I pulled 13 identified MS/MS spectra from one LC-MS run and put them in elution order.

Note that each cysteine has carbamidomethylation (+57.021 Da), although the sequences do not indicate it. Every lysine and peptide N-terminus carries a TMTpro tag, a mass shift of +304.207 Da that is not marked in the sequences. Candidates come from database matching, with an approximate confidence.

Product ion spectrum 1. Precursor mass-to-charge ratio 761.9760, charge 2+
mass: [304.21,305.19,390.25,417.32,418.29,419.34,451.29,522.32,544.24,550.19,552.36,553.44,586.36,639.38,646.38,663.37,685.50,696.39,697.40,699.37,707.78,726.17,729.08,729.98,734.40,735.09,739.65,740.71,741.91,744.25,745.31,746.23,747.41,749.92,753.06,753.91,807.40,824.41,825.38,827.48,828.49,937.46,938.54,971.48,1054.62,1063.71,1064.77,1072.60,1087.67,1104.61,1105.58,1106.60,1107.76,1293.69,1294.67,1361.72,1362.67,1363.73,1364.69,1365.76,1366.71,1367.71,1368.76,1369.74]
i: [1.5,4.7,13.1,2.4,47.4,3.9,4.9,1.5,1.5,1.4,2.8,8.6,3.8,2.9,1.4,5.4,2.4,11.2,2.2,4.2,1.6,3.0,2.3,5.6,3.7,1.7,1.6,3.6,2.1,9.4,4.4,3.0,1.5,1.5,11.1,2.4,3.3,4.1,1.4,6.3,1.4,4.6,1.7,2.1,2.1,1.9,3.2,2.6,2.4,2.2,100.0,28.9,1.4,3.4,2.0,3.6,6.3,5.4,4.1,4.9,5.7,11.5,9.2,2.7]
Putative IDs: {"IPALQGSTK": "almost certain"}
Chemical formula: C56[13C]14H121N13[15N]4O19
Intensity explained: 67%
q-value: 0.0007
Measured neutral mass: 1521.937 Da
Stretches of unproven order: P2-A3
Labelled peaks:
- 390.25: a(1)
- 418.29: b(1)
- 419.34: b(1) isotope
- 451.29: y(1)
- 552.36: y(2)
- 553.44: y(8) 2+
- 586.36: b(3)
- 639.38: y(3)
- 696.39: y(4)
- 697.40: y(4) isotope
- 699.37: b(4)
- 753.06: prec-H2O 2+
- 807.40: y(5)-NH3
- 824.41: y(5)
- 825.38: y(5) isotope
- 827.48: b(5)
- 828.49: b(5) isotope
- 937.46: y(6)
- 938.54: y(6) isotope
- 971.48: b(7)
- 1054.62: b(8)-H2O
- 1072.60: b(8)
- 1087.67: y(8)-H2O
- 1105.58: y(8)
- 1106.60: y(8) isotope

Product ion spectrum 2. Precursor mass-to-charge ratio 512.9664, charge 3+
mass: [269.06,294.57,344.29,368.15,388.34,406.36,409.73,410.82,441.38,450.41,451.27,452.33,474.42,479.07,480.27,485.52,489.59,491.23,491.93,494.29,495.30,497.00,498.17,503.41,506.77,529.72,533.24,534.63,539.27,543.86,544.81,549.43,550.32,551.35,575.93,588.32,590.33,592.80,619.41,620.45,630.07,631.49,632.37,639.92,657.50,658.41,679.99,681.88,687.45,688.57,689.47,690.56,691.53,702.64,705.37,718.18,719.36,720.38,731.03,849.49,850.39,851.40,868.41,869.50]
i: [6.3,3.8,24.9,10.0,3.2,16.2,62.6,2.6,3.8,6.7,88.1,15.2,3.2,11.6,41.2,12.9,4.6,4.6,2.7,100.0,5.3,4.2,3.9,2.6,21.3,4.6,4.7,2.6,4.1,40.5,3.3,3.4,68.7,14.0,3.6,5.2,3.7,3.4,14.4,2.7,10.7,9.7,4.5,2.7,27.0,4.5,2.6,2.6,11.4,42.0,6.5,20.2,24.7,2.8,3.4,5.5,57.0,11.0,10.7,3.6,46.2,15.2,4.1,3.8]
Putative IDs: {"WVEMHVK": "almost certain"}
Chemical formula: C59[13C]14H115N13[15N]4O16S
Intensity explained: 58%
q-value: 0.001
Measured neutral mass: 1535.877 Da
Stretches of unproven order: none
Labelled peaks:
- 344.29: y(3) 2+
- 409.73: y(4) 2+
- 451.27: y(1)
- 452.33: y(1) isotope
- 474.42: y(5) 2+
- 491.23: b(1)
- 494.29: b(5) 2+
- 543.86: b(6) 2+
- 550.32: y(2)
- 551.35: y(2) isotope
- 590.33: b(2)
- 687.45: y(3)
- 719.36: b(3)
- 720.38: b(3) isotope
- 850.39: b(4)
- 851.40: b(4) isotope

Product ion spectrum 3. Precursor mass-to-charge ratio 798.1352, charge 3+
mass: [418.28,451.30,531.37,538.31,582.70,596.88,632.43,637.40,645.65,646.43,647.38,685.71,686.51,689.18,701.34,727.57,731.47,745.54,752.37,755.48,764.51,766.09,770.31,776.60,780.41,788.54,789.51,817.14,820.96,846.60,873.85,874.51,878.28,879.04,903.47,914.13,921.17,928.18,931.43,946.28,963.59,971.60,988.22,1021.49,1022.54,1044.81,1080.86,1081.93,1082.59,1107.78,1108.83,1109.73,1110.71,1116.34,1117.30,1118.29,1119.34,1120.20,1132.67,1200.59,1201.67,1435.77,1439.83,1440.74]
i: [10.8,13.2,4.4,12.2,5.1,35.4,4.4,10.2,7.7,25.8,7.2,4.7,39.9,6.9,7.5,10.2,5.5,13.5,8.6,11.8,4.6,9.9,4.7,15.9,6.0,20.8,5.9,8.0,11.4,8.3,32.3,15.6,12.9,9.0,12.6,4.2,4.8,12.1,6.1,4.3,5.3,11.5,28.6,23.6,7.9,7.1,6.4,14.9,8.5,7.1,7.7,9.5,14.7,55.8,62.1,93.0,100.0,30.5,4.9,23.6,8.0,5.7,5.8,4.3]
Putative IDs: {"IIDNKPSIDSYSK": "almost certain"}
Chemical formula: C89[13C]21H181N19[15N]6O32
Intensity explained: 32%
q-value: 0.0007
Measured neutral mass: 2391.384 Da
Stretches of unproven order: none
Labelled peaks:
- 418.28: b(1)
- 451.30: y(1)
- 531.37: b(2)
- 538.31: y(2)
- 596.88: b(5) 2+
- 645.65: b(6) 2+
- 646.43: b(3)
- 647.38: b(3) isotope
- 689.18: b(7) 2+
- 701.34: y(3)
- 745.54: b(8) 2+
- 788.54: y(4)
- 789.51: y(4) isotope
- 817.14: y(9) 2+
- 846.60: b(10) 2+
- 873.85: y(10) 2+
- 903.47: y(5)
- 928.18: b(11) 2+
- 931.43: y(11) 2+
- 971.60: b(12) 2+
- 988.22: y(12) 2+
- 1200.59: y(8)
- 1201.67: y(8) isotope

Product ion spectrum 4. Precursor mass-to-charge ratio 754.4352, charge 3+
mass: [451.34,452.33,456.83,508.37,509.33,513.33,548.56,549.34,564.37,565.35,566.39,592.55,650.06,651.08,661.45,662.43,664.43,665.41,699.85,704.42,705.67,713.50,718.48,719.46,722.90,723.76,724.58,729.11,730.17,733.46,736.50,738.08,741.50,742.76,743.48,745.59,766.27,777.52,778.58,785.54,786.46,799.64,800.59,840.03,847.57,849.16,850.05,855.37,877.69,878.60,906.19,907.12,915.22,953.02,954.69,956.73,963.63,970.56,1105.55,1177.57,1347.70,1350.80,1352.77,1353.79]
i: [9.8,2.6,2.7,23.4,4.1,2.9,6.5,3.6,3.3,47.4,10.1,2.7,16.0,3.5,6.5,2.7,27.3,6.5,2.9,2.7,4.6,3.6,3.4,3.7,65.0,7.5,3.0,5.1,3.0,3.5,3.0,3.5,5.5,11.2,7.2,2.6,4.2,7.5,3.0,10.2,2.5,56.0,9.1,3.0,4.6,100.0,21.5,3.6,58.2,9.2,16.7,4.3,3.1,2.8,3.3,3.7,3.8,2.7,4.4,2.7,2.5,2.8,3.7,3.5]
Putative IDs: {"SHQGVVIASDWLVGGK": "almost certain"}
Chemical formula: C90[13C]14H167N23[15N]4O28
Intensity explained: 62%
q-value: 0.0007
Measured neutral mass: 2260.284 Da
Stretches of unproven order: S1-I7, A8-D10
Labelled peaks:
- 451.34: y(1)
- 452.33: y(1) isotope
- 508.37: y(2)
- 509.33: y(2) isotope
- 513.33: b(7) 2+
- 565.35: y(3)
- 566.39: y(3) isotope
- 650.06: b(10) 2+
- 664.43: y(4)
- 665.41: y(4) isotope
- 742.76: b(11) 2+
- 777.52: y(5)
- 778.58: y(5) isotope
- 785.54: a(5)
- 799.64: b(12) 2+
- 849.16: b(13) 2+
- 877.69: b(14) 2+
- 906.19: b(15) 2+
- 963.63: y(6)

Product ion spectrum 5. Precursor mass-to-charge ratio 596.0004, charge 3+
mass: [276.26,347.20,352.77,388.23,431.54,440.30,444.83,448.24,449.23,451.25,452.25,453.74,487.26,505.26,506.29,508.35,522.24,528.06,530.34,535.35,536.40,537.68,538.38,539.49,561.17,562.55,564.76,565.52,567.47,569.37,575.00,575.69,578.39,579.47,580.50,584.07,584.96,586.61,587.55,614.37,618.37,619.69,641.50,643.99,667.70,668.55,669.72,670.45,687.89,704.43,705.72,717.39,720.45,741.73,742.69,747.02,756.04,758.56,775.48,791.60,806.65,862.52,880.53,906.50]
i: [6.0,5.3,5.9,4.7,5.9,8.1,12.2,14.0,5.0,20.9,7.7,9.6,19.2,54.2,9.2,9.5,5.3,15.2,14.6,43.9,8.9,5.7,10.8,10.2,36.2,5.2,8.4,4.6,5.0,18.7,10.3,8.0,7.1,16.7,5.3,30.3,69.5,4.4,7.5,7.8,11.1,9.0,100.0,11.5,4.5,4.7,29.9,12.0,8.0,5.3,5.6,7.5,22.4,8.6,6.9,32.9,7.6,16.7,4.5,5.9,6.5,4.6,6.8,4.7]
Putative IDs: {"VCAASLYVLGTATR": "almost certain"}
Chemical formula: C72[13C]7H133N19[15N]2O23S
Intensity explained: 51%
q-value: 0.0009
Measured neutral mass: 1784.979 Da
Stretches of unproven order: V1-L6, T13-R14
Labelled peaks:
- 276.26: y(2)
- 347.20: y(3)
- 448.24: y(4)
- 449.23: y(4) isotope
- 487.26: y(5)-H2O
- 505.26: y(5)
- 506.29: y(5) isotope
- 535.35: b(7) 2+
- 584.96: b(8) 2+
- 618.37: y(6)
- 641.50: b(9) 2+
- 669.72: b(10) 2+
- 717.39: y(7)
- 720.45: b(11) 2+
- 747.02: b(12)-H2O 2+
- 756.04: b(12) 2+
- 775.48: b(5)-H2O
- 880.53: y(8)
- 906.50: b(6)

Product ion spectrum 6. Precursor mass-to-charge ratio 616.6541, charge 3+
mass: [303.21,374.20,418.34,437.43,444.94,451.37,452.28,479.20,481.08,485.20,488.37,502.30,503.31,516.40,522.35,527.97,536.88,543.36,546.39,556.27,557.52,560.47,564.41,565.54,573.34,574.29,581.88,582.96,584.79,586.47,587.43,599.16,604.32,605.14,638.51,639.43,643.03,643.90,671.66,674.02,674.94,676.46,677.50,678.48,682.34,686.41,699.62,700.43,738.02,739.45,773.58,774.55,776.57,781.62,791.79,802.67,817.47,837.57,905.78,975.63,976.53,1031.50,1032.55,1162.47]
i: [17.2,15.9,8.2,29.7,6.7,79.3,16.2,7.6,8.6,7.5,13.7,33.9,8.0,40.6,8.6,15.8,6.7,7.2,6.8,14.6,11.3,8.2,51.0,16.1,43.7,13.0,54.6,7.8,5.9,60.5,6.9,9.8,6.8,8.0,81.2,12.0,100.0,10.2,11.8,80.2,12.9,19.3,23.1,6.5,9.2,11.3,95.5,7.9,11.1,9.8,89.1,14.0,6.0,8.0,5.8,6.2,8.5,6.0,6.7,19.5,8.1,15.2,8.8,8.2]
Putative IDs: {"FMVGYEMLAQAQR": "highly likely"}
Chemical formula: C76[13C]7H131N19[15N]2O22S2
Intensity explained: 43%
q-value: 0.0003
Measured neutral mass: 1846.940 Da
Stretches of unproven order: F1-V3, Y5-E6
Labelled peaks:
- 303.21: y(2)
- 374.20: y(3)
- 485.20: y(4)-NH3
- 502.30: y(4)
- 503.31: y(4) isotope
- 516.40: b(6) 2+
- 546.39: y(9)-H2O 2+
- 556.27: y(5)-NH3
- 573.34: y(5)
- 574.29: y(5) isotope
- 581.88: b(7) 2+
- 638.51: b(8) 2+
- 674.02: b(9) 2+
- 682.34: b(3)
- 686.41: y(6)
- 738.02: b(10) 2+
- 739.45: b(4)
- 773.58: b(11) 2+
- 817.47: y(7)
- 837.57: b(12) 2+
- 1031.50: b(6)
- 1032.55: b(6) isotope
- 1162.47: b(7)

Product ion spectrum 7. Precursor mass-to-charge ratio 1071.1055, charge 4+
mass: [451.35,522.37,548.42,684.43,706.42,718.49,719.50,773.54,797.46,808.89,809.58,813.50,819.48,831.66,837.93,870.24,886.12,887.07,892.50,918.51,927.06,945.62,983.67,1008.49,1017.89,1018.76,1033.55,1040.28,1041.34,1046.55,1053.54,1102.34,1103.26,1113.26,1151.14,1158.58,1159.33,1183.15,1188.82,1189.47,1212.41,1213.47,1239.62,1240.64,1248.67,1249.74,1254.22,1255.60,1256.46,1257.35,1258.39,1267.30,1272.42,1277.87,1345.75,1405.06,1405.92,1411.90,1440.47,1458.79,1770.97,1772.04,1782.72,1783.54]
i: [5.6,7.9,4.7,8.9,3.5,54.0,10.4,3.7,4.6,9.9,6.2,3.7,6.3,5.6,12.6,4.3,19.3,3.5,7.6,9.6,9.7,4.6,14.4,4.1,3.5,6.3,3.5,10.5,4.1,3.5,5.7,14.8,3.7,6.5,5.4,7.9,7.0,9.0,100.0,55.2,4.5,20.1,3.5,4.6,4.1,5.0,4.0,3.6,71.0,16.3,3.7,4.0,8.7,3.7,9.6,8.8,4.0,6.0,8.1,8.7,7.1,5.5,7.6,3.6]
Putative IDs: {"STNVIVDSGGFDELGGLLKPTVASQNQNLPVAK": "almost certain"}
Chemical formula: C171[13C]21H317N43[15N]6O59
Intensity explained: 43%
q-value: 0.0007
Measured neutral mass: 4280.393 Da
Stretches of unproven order: S1-V4, S8-L14, P20-V22, S24-Q27, P30-V31
Labelled peaks:
- 451.35: y(1)
- 522.37: y(2)
- 706.42: b(4)
- 718.49: y(4)
- 719.50: y(4) isotope
- 819.48: b(5)
- 831.66: y(5)
- 886.12: y(14) 2+
- 918.51: b(6)
- 927.06: b(16) 2+
- 945.62: y(6)
- 983.67: b(17) 2+
- 1033.55: b(7)
- 1040.28: b(18) 2+
- 1102.34: y(15) 2+
- 1256.46: b(19) 2+
- 1272.42: y(19) 2+
- 1405.06: b(22) 2+
- 1440.47: b(23) 2+
- 1770.97: y(14)
- 1772.04: y(14) isotope
- 1782.72: b(29) 2+

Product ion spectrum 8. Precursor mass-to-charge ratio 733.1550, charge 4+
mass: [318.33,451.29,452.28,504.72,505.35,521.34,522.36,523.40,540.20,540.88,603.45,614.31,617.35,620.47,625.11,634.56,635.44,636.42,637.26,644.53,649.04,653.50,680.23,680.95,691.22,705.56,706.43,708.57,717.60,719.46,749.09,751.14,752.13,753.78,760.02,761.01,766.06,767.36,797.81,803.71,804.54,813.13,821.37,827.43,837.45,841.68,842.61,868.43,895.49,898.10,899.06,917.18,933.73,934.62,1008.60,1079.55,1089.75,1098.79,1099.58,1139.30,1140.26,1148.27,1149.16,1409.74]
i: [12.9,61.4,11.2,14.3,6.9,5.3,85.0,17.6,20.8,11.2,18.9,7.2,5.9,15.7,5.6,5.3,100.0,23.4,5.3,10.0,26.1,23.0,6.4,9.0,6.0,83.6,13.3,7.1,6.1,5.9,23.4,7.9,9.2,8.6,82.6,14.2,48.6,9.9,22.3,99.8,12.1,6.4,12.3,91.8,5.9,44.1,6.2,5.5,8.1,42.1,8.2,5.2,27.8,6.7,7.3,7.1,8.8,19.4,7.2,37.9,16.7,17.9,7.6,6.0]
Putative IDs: {"TTPYQIACGISQGLADNTVIAK": "almost certain"}
Chemical formula: C116[13C]14H215N29[15N]4O40S
Intensity explained: 56%
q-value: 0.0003
Measured neutral mass: 2928.591 Da
Stretches of unproven order: T1-Y4, D16-T18
Labelled peaks:
- 318.33: y(3) 2+
- 451.29: y(1)
- 452.28: y(1) isotope
- 505.35: y(2)-NH3
- 522.36: y(2)
- 523.40: y(2) isotope
- 617.35: y(3)-H2O
- 620.47: b(8) 2+
- 625.11: y(9) 2+
- 635.44: y(3)
- 636.42: y(3) isotope
- 649.04: b(9) 2+
- 653.50: y(10) 2+
- 705.56: b(10) 2+
- 708.57: y(11)-H2O 2+
- 749.09: b(11) 2+
- 752.13: y(12)-H2O 2+
- 767.36: b(4)
- 813.13: b(12) 2+
- 841.68: b(13) 2+
- 895.49: b(5)
- 898.10: b(14) 2+
- 917.18: y(15)-H2O 2+
- 933.73: b(15) 2+
- 1008.60: b(6)
- 1079.55: b(7)
- 1089.75: b(18)-H2O 2+
- 1098.79: b(18) 2+
- 1139.30: b(19)-H2O 2+
- 1148.27: b(19) 2+
- 1409.74: b(10)

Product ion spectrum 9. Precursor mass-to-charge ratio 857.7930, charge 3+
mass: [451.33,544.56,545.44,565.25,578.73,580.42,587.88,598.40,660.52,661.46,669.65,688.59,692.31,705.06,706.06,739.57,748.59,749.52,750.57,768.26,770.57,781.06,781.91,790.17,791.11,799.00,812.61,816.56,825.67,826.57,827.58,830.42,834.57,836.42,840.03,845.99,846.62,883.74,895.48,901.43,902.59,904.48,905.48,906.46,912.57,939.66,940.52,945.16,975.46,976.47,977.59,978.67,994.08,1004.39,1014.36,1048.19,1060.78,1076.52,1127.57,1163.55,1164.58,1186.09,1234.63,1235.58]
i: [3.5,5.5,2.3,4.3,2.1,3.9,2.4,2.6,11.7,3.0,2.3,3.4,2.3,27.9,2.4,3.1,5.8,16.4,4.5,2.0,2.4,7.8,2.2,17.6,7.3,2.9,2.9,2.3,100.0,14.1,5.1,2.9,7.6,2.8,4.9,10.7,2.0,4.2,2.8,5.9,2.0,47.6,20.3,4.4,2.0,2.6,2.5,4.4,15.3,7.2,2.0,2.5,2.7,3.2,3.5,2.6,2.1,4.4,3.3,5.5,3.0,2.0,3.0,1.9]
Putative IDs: {"LFAIPQISYASTAPELSDSTR": "highly likely"}
Chemical formula: C109[13C]7H184N26[15N]2O37
Intensity explained: 60%
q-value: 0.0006
Measured neutral mass: 2570.357 Da
Stretches of unproven order: L1-I4, Q6-Y9, P14-L16, S17-R21
Labelled peaks:
- 565.25: y(5)
- 705.06: b(10) 2+
- 749.52: b(4)
- 750.57: b(4) isotope
- 790.17: b(12)-H2O 2+
- 799.00: b(12) 2+
- 825.67: b(13)-H2O 2+
- 846.62: b(5)
- 904.48: y(8)
- 905.48: y(8) isotope
- 975.46: y(9)
- 976.47: y(9) isotope
- 1076.52: y(10)
- 1163.55: y(11)
- 1164.58: y(11) isotope
- 1234.63: y(12)
- 1235.58: y(12) isotope

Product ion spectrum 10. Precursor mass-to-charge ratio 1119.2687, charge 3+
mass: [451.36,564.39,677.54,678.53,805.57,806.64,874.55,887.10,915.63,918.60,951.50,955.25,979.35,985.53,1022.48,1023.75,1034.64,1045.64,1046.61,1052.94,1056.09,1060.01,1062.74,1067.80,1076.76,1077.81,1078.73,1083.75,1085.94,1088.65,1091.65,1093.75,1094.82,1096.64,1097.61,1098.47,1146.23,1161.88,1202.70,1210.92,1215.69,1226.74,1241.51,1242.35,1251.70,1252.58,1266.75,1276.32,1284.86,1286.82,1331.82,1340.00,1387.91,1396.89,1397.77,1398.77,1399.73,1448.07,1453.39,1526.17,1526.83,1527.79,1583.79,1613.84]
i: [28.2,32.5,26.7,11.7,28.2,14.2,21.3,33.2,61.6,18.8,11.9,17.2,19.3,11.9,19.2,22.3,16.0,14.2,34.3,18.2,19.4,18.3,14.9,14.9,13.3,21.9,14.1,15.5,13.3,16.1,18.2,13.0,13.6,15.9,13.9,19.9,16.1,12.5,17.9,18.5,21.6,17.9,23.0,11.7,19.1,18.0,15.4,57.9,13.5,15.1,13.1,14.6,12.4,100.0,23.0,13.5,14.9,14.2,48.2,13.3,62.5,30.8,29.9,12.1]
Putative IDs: {"IIETICGCFQGPQTDEGVQLQIIK": "almost certain"}
Chemical formula: C135[13C]14H245N33[15N]4O45S2
Intensity explained: 58%
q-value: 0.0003
Measured neutral mass: 3354.784 Da
Stretches of unproven order: I1-I5, F9-Q10, P12-D15, G17-V18
Labelled peaks:
- 451.36: y(1)
- 564.39: y(2)
- 677.54: y(3)
- 678.53: y(3) isotope
- 805.57: y(4)
- 806.64: y(4) isotope
- 874.55: b(5)
- 887.10: y(13) 2+
- 915.63: y(14) 2+
- 918.60: y(5)
- 1034.64: b(6)
- 1046.61: y(6)
- 1077.81: b(16) 2+
- 1091.65: b(7)
- 1161.88: y(18) 2+
- 1202.70: y(8)
- 1241.51: y(19) 2+
- 1251.70: b(8)
- 1252.58: b(8) isotope
- 1276.32: b(20) 2+
- 1331.82: y(9)
- 1387.91: b(22)-H2O 2+
- 1396.89: b(22) 2+
- 1453.39: b(23) 2+
- 1526.83: b(10)
- 1527.79: b(10) isotope
- 1583.79: b(11)

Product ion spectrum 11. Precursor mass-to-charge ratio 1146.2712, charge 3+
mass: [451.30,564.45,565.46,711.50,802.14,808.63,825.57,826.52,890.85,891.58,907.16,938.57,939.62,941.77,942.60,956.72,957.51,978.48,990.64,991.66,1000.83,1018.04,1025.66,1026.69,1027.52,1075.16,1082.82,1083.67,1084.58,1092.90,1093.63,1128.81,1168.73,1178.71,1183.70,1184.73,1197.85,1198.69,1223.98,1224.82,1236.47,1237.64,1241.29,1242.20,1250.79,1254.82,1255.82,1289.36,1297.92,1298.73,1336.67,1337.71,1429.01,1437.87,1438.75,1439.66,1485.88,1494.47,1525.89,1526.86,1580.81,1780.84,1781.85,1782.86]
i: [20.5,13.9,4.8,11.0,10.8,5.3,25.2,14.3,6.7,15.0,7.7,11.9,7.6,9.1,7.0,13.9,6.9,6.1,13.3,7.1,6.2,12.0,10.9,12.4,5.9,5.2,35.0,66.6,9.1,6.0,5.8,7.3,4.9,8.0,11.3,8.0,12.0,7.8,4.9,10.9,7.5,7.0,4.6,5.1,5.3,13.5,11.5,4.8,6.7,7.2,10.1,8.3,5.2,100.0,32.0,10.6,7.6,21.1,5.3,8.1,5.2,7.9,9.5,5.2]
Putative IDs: {"WQMEVDNETPFVTSTIATGSLNFLK": "almost certain"}
Chemical formula: C143[13C]14H244N32[15N]4O47S
Intensity explained: 39%
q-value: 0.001
Measured neutral mass: 3435.792 Da
Stretches of unproven order: W1-V5, N7-E8, P10-V12, S14-I16
Labelled peaks:
- 451.30: y(1)
- 564.45: y(2)
- 565.46: y(2) isotope
- 711.50: y(3)
- 808.63: y(4)-NH3
- 825.57: y(4)
- 826.52: y(4) isotope
- 938.57: y(5)
- 939.62: y(5) isotope
- 941.77: b(13) 2+
- 978.48: b(5)
- 1000.83: y(16) 2+
- 1025.66: y(6)
- 1026.69: b(15)-H2O 2+
- 1082.82: y(7)
- 1093.63: b(6)
- 1183.70: y(8)
- 1184.73: y(8) isotope
- 1197.85: b(19)-H2O 2+
- 1241.29: b(20)-H2O 2+
- 1254.82: y(9)
- 1255.82: y(9) isotope
- 1297.92: b(21)-H2O 2+
- 1336.67: b(8)
- 1337.71: b(8) isotope
- 1780.84: b(12)
- 1781.85: b(12) isotope

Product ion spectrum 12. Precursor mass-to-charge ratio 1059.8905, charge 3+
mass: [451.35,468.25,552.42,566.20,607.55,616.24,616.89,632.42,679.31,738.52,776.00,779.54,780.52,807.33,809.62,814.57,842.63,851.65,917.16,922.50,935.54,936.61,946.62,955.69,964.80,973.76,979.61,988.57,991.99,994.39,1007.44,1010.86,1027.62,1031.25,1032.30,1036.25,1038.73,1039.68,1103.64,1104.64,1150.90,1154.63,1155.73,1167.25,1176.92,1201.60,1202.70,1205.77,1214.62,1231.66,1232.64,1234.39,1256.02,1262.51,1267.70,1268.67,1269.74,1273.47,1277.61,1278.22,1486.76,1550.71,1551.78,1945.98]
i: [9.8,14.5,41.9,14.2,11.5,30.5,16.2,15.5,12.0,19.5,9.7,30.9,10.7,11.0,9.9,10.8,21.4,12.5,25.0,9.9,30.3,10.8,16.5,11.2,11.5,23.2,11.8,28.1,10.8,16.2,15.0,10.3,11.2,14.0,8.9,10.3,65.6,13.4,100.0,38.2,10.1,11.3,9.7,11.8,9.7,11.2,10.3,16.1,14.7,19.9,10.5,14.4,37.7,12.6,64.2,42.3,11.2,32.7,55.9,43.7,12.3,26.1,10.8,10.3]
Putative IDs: {"VYELLGLLGEVHPSEM[Oxidation]INNAENLFR": "highly likely"}
Chemical formula: C136[13C]7H226N34[15N]2O43S
Intensity explained: 8%
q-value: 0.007
Measured neutral mass: 3176.650 Da
Stretches of unproven order: V1-L4, G9-H12, P13-R25
Labelled peaks:
- 776.00: y(13) 2+
- 809.62: b(4)
- 814.57: b(12) 2+
- 922.50: b(5)
- 979.61: b(6)
- 1205.77: b(8)
- 1550.71: y(13)
- 1551.78: y(13) isotope

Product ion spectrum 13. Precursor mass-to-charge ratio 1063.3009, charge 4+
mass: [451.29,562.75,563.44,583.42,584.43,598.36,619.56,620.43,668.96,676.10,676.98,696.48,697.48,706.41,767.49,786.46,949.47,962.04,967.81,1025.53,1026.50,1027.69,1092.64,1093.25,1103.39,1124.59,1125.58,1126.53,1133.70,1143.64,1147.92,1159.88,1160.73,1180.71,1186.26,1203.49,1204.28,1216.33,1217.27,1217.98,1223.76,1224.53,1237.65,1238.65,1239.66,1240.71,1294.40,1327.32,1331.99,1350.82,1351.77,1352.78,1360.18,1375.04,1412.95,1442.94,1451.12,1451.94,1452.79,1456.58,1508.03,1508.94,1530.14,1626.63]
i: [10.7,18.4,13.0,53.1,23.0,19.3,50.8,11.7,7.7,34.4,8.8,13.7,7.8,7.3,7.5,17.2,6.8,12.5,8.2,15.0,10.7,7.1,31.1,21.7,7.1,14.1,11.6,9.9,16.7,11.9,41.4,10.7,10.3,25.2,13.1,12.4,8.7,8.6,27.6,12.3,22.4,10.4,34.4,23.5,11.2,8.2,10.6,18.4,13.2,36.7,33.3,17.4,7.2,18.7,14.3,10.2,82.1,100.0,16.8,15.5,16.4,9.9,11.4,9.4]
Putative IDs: {"LQCFGDVIIPNPLDTFGNVQMASSTDQTEALPLVVR": "highly likely"}
Chemical formula: C181[13C]7H302N46[15N]2O59S2
Intensity explained: 40%
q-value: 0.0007
Measured neutral mass: 4249.174 Da
Stretches of unproven order: L1-C3, F4-D6, P10-V19, Q20-E29, P32-R36
Labelled peaks:
- 583.42: y(5)
- 584.43: y(5) isotope
- 619.56: b(8) 2+
- 676.10: b(9) 2+
- 696.48: y(6)
- 697.48: y(6) isotope
- 706.41: b(3)
- 767.49: y(7)
- 1025.53: b(6)
- 1026.50: b(6) isotope
- 1124.59: b(7)
- 1203.49: b(19) 2+
- 1223.76: y(11)-NH3
- 1237.65: b(8)
- 1238.65: b(8) isotope
- 1350.82: b(9)
- 1351.77: b(9) isotope
- 1451.12: y(27) 2+

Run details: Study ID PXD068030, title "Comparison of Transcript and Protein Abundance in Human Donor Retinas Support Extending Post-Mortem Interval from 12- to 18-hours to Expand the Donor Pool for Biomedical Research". Organism: Homo sapiens. Recorded for this sample: material: retina (macular punch inferior to fovea); mixed in multiplex: post-mortem interval 12 h and 18 h, 7 donors; fraction: high pH fraction 32% acetonitrile. The peptides come from proteins digested with trypsin. Instrument: Orbitrap Eclipse (fragmentation by CID). Low-resolution MS/MS; allow 0.5 m/z on fragment masses.